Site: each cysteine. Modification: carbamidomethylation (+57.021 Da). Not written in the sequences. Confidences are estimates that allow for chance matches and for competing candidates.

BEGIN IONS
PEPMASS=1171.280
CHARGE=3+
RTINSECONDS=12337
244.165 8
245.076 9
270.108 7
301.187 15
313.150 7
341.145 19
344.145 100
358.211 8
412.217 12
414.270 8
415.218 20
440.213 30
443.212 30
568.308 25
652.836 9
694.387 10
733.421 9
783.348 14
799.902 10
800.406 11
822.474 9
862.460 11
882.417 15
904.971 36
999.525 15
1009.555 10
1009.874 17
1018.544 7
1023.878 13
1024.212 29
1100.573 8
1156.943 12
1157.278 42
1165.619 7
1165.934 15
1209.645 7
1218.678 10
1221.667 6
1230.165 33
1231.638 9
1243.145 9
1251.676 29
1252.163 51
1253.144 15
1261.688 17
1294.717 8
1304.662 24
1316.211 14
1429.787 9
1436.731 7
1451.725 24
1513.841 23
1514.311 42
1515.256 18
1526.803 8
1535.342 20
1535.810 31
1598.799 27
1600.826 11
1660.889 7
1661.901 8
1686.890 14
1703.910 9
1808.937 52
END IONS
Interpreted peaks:
244.165: y(2)
245.076: internal-DE
270.108: internal-PDG
301.187: y(3)
313.150: internal-PTN
341.145: internal-PDGA
344.145: b(3)
358.211: y(7)-H2O++
414.270: y(4)
415.218: a(4)
440.213: internal-PDGAV
443.212: b(4)
568.308: internal-PDGAVK
652.836: y(12)++
694.387: internal-PPTNK(carb)L
733.421: y(7)
783.348: b(8)
799.902: y(14)++
800.406: y(14)++ 13C
862.460: y(8)
882.417: b(9)
904.971: y(16)++
999.525: y(9)
1100.573: y(10)
1243.145: y(22)-NH3++
1304.662: y(12)
1451.725: y(13)
1526.803: y(28)-NH3++
1598.799: y(14)
1703.910: b(16)
1808.937: y(16)
Rank 1: VDEVPDGAVKPPTNK(carb)LPIFFFGTHETAFLGPK (possible, 55%); or VDEVPDGAVK(carb)PPTNKLPIFFFGTHETAFLGPK (possible, 45%)

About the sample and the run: Taxonomy: Homo sapiens. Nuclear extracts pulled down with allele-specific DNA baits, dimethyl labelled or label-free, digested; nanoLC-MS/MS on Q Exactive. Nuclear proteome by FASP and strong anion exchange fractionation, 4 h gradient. Experimental condition: strain: LoVo. The digesting enzyme was trypsin. Fragmented using HCD.